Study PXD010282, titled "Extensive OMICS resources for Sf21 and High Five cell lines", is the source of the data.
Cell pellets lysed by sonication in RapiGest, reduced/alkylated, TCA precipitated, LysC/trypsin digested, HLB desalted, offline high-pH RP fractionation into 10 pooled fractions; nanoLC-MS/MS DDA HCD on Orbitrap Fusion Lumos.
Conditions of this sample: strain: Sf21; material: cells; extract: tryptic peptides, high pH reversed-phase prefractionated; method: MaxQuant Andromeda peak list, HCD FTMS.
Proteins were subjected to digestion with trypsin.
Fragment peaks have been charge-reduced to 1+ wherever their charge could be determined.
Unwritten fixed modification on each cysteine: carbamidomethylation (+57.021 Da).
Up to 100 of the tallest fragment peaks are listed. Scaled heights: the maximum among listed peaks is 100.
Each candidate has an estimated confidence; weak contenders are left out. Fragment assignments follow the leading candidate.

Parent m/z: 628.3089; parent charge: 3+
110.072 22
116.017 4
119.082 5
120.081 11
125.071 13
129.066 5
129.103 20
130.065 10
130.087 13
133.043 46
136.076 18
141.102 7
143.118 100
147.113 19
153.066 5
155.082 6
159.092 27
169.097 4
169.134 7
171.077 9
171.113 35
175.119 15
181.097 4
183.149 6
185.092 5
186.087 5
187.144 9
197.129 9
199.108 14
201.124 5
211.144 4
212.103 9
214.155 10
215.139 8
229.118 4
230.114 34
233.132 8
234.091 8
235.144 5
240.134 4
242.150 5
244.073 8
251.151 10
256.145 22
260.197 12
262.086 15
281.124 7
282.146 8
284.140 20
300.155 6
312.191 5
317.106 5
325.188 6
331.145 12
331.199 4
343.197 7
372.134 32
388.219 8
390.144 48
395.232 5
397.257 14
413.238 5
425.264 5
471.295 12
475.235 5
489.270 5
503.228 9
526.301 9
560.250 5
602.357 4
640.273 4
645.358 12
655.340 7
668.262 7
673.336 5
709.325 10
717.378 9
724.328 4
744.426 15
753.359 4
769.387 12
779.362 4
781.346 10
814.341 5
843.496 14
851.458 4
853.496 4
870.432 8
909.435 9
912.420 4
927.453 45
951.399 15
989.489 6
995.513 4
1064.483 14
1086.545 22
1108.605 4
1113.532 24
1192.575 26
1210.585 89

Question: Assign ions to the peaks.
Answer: y1 147.113 | y2 260.197 | y3 397.257 | y4 526.301 | y5 655.340 | y6 769.387 | y7 870.432 | y8 927.453 | y9 1113.532 | y10 1210.585 | b2 171.113 | b3 331.145 | b5 560.250 | b6 673.336 | y1-H2O 129.103 | y1-NH3 130.087 | y8-H2O 909.435 | y10-H2O 1192.575 | b7-NH3 753.359 | a2 143.118 | TQI-H2O internal 325.188 | TQI internal 343.197 | CTQ-H2O internal 372.134 | CTQ internal 390.144 | CTQI internal 503.228 | imm. H 110.072 | imm. C(cam) 133.043 | imm. W 159.092

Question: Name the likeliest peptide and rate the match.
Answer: AVCTQIPWGTNEEHLK
How sure: 0.99

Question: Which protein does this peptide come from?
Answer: SFRICE_025274 (SFRICE_025274, A0A2H1W0A6, Spodoptera frugiperda), residues 312 to 327; it is shared, with other genes numbering 1.